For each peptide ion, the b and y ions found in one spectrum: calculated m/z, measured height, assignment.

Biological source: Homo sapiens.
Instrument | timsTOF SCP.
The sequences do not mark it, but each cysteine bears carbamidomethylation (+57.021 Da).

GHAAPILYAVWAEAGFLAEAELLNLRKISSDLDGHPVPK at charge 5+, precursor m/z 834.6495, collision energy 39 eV
337.162 26 b(4)
343.234 30 y(3)
412.227 44 b(8)^2
440.287 36 y(4)
447.745 100 b(9)^2
497.279 52 b(10)^2
547.299 54 b(6)
590.319 63 b(11)^2
625.838 36 b(12)^2
634.367 17 y(6)
660.383 56 b(7)
725.878 22 b(14)^2
823.446 25 b(8)
862.478 23 y(8)
888.492 44 y(16)^2
894.483 57 b(9)
993.552 40 b(10)
1001.576 38 y(18)^2
1066.097 30 y(19)^2
1151.569 26 y(11)
1166.137 21 y(21)^2
1179.631 10 b(11)
1201.656 34 y(22)^2
1264.653 20 y(12)

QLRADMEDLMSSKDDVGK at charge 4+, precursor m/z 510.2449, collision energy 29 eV
303.203 39 y(3)
374.695 60 y(7)^2
398.251 39 b(3)
418.211 40 y(8)^2
418.230 36 y(4)
469.288 25 b(4)
480.216 41 b(8)^2
483.732 48 y(9)^2
533.257 30 y(5)
540.274 52 y(10)^2
584.315 34 b(5)
597.787 45 y(11)^2
602.278 25 b(10)^2
661.352 46 y(6)
662.308 79 y(12)^2
689.310 30 b(12)^2
715.356 22 b(6)
748.384 34 y(7)
835.416 100 y(8)
844.398 24 b(7)
868.385 27 b(15)^2
959.425 19 b(8)
966.456 27 y(9)
1194.567 10 y(11)

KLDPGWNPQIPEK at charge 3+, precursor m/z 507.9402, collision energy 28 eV
356.205 73 y(6)^2
357.213 100 b(3)
486.292 74 y(4)
511.287 66 b(5)
614.351 83 y(5)
711.404 78 y(6)

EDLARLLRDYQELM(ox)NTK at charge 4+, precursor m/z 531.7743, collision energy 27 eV
362.203 79 y(3)
509.239 73 y(4)
622.323 73 y(5)
623.333 97 b(10)^2
751.365 89 y(6)
751.884 100 b(12)^2

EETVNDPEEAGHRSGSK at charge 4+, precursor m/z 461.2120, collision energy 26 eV
360.140 36 b(3)
400.212 56 y(8)^2
464.733 59 y(9)^2
529.255 68 y(10)^2
534.299 70 y(5)
577.781 16 y(11)^2
635.295 60 y(12)^2
671.358 18 y(6)
688.278 100 b(6)
692.316 41 y(13)^2
728.380 25 y(7)
799.417 9 y(8)
928.460 40 y(9)

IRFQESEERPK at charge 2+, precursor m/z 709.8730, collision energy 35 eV
244.166 92 y(2)
270.192 46 b(2)
400.267 52 y(3)
417.261 44 b(3)
529.309 100 y(4)
545.319 43 b(4)
674.362 37 b(5)
745.384 57 y(6)
874.427 59 y(7)
890.437 78 b(7)
1002.485 36 y(8)
1019.479 46 b(8)

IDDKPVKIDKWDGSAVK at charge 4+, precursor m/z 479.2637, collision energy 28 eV
246.181 31 y(2)
445.740 59 y(8)^2
461.272 60 y(5)
559.796 83 y(10)^2
576.299 100 y(6)
623.843 95 y(11)^2
721.904 82 y(13)^2
762.378 62 y(7)
890.473 43 y(8)
1005.500 24 y(9)
1118.584 37 y(10)
1246.679 29 y(11)

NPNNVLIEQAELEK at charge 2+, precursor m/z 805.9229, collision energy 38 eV
212.103 53 b(2)
326.146 58 b(3)
389.239 5 y(3)
440.189 100 b(4)
518.282 61 y(4)
539.257 48 b(5)
589.319 32 y(5)
652.341 12 b(6)
717.378 23 y(6)
765.425 41 b(7)
846.420 72 y(7)
959.504 41 y(8)
1072.589 20 y(9)
1171.657 5 y(10)

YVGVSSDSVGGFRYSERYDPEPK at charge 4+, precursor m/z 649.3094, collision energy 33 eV
244.166 96 y(2)
263.139 96 b(2)
320.160 79 b(3)
470.261 100 y(4)
506.261 87 b(5)
585.288 56 y(5)
642.299 71 y(10)^2
781.368 9 b(15)^2
795.352 73 b(8)
850.905 79 y(14)^2
894.420 33 b(9)
900.439 79 y(15)^2
943.955 66 y(16)^2
1001.469 70 y(17)^2
1044.985 44 y(18)^2
1088.501 45 y(19)^2
1586.760 8 y(12)

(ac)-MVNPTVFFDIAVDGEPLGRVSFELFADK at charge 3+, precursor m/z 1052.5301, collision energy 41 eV
273.127 92 b(2)
387.170 30 b(3)
484.222 100 b(4)
684.339 66 b(6)
739.904 36 y(13)^2
831.407 77 b(7)
832.936 81 y(15)^2
939.983 9 y(17)^2
1338.672 99 b(24)^2

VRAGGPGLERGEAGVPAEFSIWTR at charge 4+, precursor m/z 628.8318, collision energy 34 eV
327.214 56 b(3)
441.257 56 b(5)
462.246 74 y(3)
553.785 83 y(9)^2
575.330 65 y(4)
590.315 67 b(12)^2
595.331 25 b(7)
625.834 70 b(13)^2
631.830 74 y(11)^2
654.344 93 b(14)^2
662.362 100 y(5)
703.879 79 b(15)^2
752.405 41 b(16)^2
787.924 94 b(17)^2
809.430 48 y(6)
837.458 12 b(9)
838.431 83 y(15)^2
852.445 58 b(18)^2
925.979 34 b(19)^2
938.473 32 y(7)
1009.510 38 y(8)
1106.563 5 y(9)

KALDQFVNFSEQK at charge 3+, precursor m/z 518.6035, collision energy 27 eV
319.661 100 y(5)^2
352.192 63 b(6)^2
376.682 85 y(6)^2
404.214 35 y(3)
491.246 35 y(4)
556.309 55 b(5)
621.293 49 y(10)^2
638.314 38 y(5)
703.377 17 b(6)
752.357 28 y(6)